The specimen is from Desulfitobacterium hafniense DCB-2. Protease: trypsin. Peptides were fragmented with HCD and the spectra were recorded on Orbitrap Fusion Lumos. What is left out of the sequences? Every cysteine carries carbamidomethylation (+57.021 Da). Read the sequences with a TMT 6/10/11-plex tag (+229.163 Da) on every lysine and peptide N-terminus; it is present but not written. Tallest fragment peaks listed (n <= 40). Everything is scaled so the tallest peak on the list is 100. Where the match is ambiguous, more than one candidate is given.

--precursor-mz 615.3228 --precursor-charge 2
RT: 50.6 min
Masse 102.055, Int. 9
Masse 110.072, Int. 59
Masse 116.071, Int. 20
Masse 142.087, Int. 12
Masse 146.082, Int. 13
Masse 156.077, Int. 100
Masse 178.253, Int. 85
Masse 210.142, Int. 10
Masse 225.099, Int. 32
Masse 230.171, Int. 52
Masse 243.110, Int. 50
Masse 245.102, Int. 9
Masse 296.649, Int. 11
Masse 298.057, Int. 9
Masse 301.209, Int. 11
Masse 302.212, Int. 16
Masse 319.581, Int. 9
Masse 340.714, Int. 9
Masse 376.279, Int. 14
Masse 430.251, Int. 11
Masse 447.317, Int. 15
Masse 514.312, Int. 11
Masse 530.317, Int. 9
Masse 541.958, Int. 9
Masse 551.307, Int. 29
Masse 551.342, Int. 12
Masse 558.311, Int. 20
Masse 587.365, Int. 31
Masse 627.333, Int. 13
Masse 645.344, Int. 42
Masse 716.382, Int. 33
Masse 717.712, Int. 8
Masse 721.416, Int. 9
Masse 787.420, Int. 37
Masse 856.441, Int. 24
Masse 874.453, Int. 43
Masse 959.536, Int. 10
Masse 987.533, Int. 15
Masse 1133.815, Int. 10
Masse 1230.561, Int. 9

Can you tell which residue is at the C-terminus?
Residue: histidine (H).

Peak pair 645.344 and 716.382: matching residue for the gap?
Observed 71.038, residue mass 71.037, matched to alanine (A).

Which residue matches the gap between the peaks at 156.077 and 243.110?
The residue mass of serine (S) is 87.032, which matches the gap of 87.033.

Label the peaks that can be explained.
156.077 (y_1 +H); 243.110 (y_2 +S); 430.251 (b_2 +EA); 558.311 (b_3 +Q); 645.344 (b_4 +S); 716.382 (b_5 +A); 787.420 (b_6 +A); 874.453 (b_7 +S); 987.533 (b_8 +L); 225.099 (y_2-H2O); 627.333 (b_4-H2O); 856.441 (b_7-H2O); 530.317 (a_3); 959.536 (a_8); 102.055 (imm. E); 110.072 (imm. H); 230.171 (intact tag)

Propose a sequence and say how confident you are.
1) EAQSAASLSH (fairly high)
2) AEQSAASLSH (very low)
Two adjacent residues could be the other way round.

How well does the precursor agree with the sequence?
m/z (calc) = 615.3198; error = +4.9 ppm.

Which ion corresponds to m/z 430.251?
The peak at m/z 430.251 is the ion b_2, which here means the first 2 residues (EA), charge 1+.